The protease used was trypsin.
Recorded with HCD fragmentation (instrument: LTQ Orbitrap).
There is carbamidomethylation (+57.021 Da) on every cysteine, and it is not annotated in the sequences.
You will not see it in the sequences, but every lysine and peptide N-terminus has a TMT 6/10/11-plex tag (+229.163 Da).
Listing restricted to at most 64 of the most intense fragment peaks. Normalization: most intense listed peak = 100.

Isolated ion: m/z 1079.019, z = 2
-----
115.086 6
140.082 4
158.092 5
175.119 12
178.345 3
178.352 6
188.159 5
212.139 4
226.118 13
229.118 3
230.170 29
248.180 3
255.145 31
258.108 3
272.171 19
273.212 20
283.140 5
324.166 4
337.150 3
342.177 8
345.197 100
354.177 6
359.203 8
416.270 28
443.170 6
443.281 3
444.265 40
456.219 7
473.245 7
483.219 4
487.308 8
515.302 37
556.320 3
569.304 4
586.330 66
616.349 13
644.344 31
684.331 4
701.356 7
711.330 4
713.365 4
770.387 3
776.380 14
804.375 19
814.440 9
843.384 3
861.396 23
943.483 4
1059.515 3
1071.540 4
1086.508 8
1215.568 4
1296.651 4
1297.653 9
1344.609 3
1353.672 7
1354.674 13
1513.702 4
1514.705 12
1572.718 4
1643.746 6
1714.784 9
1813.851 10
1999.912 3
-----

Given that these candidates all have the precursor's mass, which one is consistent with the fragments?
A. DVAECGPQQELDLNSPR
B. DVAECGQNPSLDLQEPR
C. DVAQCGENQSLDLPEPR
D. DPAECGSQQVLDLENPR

Choice A, DVAECGPQQELDLNSPR.

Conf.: 99%
Marked peaks:
  158.092 y1-NH3+
  175.119 y1+
  226.118 int PQ
  229.118 int LD
  230.170 tag ion
  255.145 y2-NH3+
  258.108 int QE
  272.171 y2+
  283.140 int GPQ
  342.177 y3-NH3+
  345.197 b1+
  354.177 int PQQ
  359.203 y3+
  416.270 a2+
  443.170 int CGPQ
  444.265 b2+
  456.219 y4-NH3+
  473.245 y4+
  483.219 int PQQE
  487.308 a3+
  515.302 b3+
  569.304 y5-NH3+
  586.330 y5+
  616.349 a4+
  644.344 b4+
  684.331 y6-NH3+
  701.356 y6+
  711.330 int PQQELD
  776.380 a5+
  804.375 b5+
  814.440 y7+
  843.384 b6-H2O+
  861.396 b6+
  943.483 y8+
  1071.540 y9+
  1086.508 b8+
  1296.651 y11+
  1353.672 y12+
  1513.702 y13+